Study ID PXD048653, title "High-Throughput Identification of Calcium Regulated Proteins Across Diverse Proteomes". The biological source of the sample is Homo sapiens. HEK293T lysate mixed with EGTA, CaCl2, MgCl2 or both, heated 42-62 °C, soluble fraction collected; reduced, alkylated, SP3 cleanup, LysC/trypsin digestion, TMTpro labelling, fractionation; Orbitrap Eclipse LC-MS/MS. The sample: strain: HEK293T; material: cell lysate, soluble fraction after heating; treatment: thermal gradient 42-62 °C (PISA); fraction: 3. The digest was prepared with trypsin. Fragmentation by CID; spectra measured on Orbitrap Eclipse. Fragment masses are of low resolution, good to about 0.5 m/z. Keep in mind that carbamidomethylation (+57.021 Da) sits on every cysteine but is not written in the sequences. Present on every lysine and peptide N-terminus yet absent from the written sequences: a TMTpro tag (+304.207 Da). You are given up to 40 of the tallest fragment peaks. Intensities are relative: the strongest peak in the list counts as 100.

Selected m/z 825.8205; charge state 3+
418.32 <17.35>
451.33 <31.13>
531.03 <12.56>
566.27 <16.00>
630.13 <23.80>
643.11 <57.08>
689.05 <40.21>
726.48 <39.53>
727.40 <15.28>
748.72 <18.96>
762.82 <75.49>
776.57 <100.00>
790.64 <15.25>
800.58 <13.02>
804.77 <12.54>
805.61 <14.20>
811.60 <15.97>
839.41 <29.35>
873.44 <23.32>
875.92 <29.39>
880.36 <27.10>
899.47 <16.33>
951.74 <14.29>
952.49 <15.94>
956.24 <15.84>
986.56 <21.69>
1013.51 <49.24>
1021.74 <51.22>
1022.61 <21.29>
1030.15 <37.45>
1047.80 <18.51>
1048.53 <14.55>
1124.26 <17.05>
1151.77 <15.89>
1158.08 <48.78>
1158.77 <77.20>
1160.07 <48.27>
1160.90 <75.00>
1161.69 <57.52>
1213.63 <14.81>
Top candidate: ISPDKLNFILCDK (99%)
PTMs: only the fixed ones; Error: +0.3 ppm; Share of listed intensity explained: 34%; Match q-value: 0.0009; Precursor neutral mass: 2474.440 Da; Order not shown by the fragments: P3-D4, K5-L6
Assigned peaks:
418.32 <17.35> = b1
451.33 <31.13> = y1
531.03 <12.56> = unknown
566.27 <16.00> = y2
630.13 <23.80> = unknown
643.11 <57.08> = unknown
689.05 <40.21> = b7^2+
726.48 <39.53> = y3
727.40 <15.28> = y3 M+1
748.72 <18.96> = unknown
762.82 <75.49> = b8^2+
776.57 <100.00> = unknown
790.64 <15.25> = unknown
800.58 <13.02> = unknown
804.77 <12.54> = unknown
805.61 <14.20> = unknown
811.60 <15.97> = unknown
839.41 <29.35> = y4
873.44 <23.32> = unknown
875.92 <29.39> = b10^2+
880.36 <27.10> = y9^2+
899.47 <16.33> = unknown
951.74 <14.29> = unknown
952.49 <15.94> = y5
956.24 <15.84> = unknown
986.56 <21.69> = y11^2+
1013.51 <49.24> = b12^2+
1021.74 <51.22> = unknown
1022.61 <21.29> = unknown
1030.15 <37.45> = unknown
1047.80 <18.51> = unknown
1048.53 <14.55> = unknown
1124.26 <17.05> = unknown
1151.77 <15.89> = unknown
1158.08 <48.78> = unknown
1158.77 <77.20> = unknown
1160.07 <48.27> = unknown
1160.90 <75.00> = unknown
1161.69 <57.52> = unknown
1213.63 <14.81> = y7